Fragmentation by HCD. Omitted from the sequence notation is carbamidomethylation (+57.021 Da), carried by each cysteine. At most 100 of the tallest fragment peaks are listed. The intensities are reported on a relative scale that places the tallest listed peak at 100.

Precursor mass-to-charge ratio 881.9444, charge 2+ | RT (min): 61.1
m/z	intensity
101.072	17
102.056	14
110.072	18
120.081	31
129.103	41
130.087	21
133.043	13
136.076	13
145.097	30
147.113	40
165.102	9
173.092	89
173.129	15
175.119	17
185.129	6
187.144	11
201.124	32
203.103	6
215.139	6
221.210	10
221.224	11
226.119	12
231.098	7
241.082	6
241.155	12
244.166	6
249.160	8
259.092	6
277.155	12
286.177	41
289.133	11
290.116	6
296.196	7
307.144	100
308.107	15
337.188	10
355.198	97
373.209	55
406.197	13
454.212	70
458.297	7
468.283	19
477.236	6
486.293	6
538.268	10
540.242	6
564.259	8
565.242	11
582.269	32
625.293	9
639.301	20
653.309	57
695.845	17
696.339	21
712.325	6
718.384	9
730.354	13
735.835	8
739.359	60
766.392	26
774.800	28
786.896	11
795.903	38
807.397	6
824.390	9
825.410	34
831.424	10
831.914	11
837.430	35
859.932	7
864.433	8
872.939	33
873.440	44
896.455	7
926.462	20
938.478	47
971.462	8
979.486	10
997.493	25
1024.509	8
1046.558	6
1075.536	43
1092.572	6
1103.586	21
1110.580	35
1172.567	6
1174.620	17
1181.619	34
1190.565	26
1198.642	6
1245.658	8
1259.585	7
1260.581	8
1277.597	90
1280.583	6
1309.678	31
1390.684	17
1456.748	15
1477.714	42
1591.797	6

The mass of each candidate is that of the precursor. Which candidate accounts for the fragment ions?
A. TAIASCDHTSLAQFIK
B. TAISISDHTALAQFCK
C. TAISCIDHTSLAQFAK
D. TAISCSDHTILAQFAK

Answer: B
The b and y ion matches total 7 for A, 30 for B, 10 for C and 10 for D.

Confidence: very strong
Identified fragments:
101.072  imm Q
110.072  imm H
120.081  imm F
129.103  y1-H2O
130.087  y1-NH3
133.043  imm C(cam)
145.097  a2
147.113  y1
173.092  b2
173.129  IS-CO internal
185.129  AI internal
201.124  IS internal
286.177  b3
289.133  y2-H2O
290.116  y2-NH3
307.144  y2
308.107  FC internal
355.198  b4-H2O
373.209  b4
454.212  y3
458.297  a5
468.283  b5-H2O
486.293  b5
538.268  y9 2+
564.259  y4-H2O
565.242  y4-NH3
582.269  y4
639.301  y11 2+
653.309  y5
695.845  y12 2+
730.354  y13-H2O 2+
739.359  y13 2+
766.392  y6
786.896  y14-H2O 2+
795.903  y14 2+
807.397  b8-H2O
825.410  b8
831.424  y15 2+
837.430  y7
872.939  parent-H2O 2+
873.440  parent-NH3 2+
926.462  b9
938.478  y8
979.486  b10-H2O
997.493  b10
1075.536  y9
1092.572  b11-H2O
1110.580  b11
1181.619  b12
1190.565  y10
1259.585  y11-H2O
1260.581  y11-NH3
1277.597  y11
1309.678  b13
1390.684  y12
1456.748  b14
1477.714  y13